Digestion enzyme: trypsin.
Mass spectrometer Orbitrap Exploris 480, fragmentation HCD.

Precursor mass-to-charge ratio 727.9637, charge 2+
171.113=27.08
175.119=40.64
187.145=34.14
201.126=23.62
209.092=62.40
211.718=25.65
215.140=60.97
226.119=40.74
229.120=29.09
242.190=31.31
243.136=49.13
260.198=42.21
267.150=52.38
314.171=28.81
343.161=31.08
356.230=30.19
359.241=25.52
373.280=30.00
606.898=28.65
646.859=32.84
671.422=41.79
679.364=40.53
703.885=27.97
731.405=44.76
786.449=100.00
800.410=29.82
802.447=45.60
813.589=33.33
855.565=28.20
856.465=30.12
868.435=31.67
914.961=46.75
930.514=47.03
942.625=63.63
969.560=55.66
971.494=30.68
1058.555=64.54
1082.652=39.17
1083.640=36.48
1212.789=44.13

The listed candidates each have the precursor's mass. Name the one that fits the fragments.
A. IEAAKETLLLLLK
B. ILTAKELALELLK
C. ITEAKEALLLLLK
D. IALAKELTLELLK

IEAAKETLLLLLK, listed as A.

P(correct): 99%
Assigned peaks: 942.625 -> y8, 215.140 -> a2, 969.560 -> b9, 243.136 -> b2, 1212.789 -> y11, 260.198 -> y2, 671.422 -> y12(2+), 1082.652 -> b10, 813.589 -> y7, 856.465 -> b8, 373.280 -> y3, 314.171 -> b3, 606.898 -> y11(2+)
Further peaks fit a co-eluting peptide: NKLNDLEDALQQAKEDLAR, charge 3, m/z 728.71; its peaks: 175.119 -> y1, 356.230 -> b3, 359.241 -> y3, 731.405 -> y6, 802.447 -> y7, 1058.555 -> y9